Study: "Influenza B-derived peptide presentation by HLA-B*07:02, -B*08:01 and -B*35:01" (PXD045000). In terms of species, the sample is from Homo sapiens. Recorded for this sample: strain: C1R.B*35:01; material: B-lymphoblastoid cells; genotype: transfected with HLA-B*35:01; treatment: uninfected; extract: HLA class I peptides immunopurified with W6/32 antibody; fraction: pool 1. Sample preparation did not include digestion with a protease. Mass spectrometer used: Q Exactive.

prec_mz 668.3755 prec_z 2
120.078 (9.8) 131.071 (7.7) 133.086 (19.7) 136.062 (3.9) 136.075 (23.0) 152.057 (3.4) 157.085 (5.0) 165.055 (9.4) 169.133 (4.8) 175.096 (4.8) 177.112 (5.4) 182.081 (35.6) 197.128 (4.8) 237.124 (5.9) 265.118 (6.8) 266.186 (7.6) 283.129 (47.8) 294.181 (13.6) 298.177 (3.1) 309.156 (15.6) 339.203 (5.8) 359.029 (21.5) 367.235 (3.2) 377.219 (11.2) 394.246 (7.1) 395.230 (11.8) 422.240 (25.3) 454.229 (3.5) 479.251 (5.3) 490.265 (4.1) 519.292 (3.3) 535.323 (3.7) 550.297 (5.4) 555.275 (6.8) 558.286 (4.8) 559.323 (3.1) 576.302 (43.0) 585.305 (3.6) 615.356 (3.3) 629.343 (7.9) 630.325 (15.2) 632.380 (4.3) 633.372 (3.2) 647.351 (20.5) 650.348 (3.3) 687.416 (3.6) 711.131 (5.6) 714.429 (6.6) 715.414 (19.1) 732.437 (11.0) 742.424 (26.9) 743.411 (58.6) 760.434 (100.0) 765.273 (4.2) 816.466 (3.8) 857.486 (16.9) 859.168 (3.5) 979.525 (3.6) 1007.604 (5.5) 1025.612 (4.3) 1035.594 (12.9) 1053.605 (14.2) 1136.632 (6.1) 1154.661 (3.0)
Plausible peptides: {"QPLPPNLPPVTY": "99%"}
Modifications: none; Formula: C64H98N14O17; Error: +9.7 ppm; Matched intensity: 71%; Backbone bonds with an ion: 6 of 11; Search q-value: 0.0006; Protein match: 2-aminoethanethiol dioxygenase (ADO, Q96SZ5); Location: 76-87; Neutral mass: 1334.736 Da; Residues the ladder does not order: Q1-L3, P4-N6, P9-V10
What each peak is: 182.081 -> y1, 283.129 -> y2, 479.251 -> y4, 576.302 -> y5, 339.203 -> b3, 647.351 -> b6, 760.434 -> b7, 857.486 -> b8, 1053.605 -> b10, 1154.661 -> b11, 265.118 -> y2-18, 558.286 -> y5-18, 979.525 -> y9-18, 629.343 -> b6-18, 630.325 -> b6-17, 742.424 -> b7-18, 743.411 -> b7-17, 1035.594 -> b10-18, 732.437 -> a7, 1025.612 -> a10, 169.133 -> int PV-28, 197.128 -> int PV, 294.181 -> int PPV, 298.177 -> int PVT, 309.156 -> int PPN, 395.230 -> int PPVT, 422.240 -> int LPPN, 519.292 -> int PLPPN, 632.380 -> int PLPPNL, 136.075 -> immonium Y